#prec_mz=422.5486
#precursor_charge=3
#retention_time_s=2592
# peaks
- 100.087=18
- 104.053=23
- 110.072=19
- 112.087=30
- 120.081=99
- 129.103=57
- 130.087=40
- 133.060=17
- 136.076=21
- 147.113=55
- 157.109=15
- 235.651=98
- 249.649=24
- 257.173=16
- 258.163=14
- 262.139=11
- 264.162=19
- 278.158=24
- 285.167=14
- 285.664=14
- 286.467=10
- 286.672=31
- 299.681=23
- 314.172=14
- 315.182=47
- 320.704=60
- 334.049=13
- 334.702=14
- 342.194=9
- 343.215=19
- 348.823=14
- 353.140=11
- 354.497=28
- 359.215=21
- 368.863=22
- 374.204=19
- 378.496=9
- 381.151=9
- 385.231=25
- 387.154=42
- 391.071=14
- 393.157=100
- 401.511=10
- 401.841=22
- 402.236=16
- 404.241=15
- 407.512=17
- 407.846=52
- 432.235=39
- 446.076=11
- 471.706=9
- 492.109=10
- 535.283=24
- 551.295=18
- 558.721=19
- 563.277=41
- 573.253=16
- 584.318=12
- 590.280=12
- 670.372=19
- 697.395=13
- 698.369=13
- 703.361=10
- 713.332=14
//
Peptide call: RAGFMLQEADK, 99%
Mods: none | Chemical formula: C54H88N16O17S | Precursor error: +0.4 ppm | Measured neutral mass: 1264.624 Da | Stretches of unproven order: R1-G3, Q7-A9
Fragment ions:
ion	m/z
immonium F	120.081
y_1-H2O	129.103
y_1	147.113
b_5	563.277
y_1-NH3	130.087
b_4	432.235
immonium R-NH3	112.087
a_5	535.283
immonium M	104.053
y_5-NH3	573.253
a_3	257.173
a_4	404.241
b_3	285.167
y_5	590.280
y_2	262.139
y_6	703.361

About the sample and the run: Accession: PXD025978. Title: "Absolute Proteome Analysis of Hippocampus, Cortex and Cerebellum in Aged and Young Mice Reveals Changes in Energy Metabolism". The specimen is from Mus musculus. Experimental condition: strain: C57BL/10J; extract: SDS lysate, MED FASP LysC and trypsin digest. Proteins were subjected to digestion with trypsin. Recorded with HCD fragmentation (instrument: Q Exactive HF).